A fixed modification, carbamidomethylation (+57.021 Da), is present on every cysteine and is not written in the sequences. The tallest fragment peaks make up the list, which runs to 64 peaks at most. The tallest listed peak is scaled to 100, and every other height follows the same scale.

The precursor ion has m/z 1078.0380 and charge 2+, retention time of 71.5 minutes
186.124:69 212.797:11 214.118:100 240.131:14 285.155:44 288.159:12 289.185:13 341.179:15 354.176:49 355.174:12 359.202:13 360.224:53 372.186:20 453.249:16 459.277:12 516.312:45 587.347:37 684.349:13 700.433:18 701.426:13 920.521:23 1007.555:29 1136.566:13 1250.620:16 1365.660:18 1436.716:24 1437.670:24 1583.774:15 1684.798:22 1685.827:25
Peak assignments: 289.185 = y3 | 360.224 = y4 | 516.312 = y6 | 587.347 = y7 | 700.433 = y8 | 920.521 = y10 | 1007.555 = y11 | 1250.620 = y13 | 1365.660 = y14 | 1436.716 = y15 | 1583.774 = y16 | 1684.798 = y17 | 214.118 = b2 | 285.155 = b3 | 372.186 = b4 | 354.176 = b4-H2O | 453.249 = b5-H2O | 186.124 = a2
Peptide call: NVASVTFADNESGYLAGVAAAK
Confidence in the match: secure
Elemental formula: C94H147N25O33 | Explained intensity: 77% | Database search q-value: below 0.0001 | Measured neutral mass: 2154.061 Da

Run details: The study covers Streptococcus pneumoniae TIGR4 and Streptococcus pneumoniae D39. The protein sample was treated with trypsin for digestion. The instrument in this experiment was Q Exactive HF.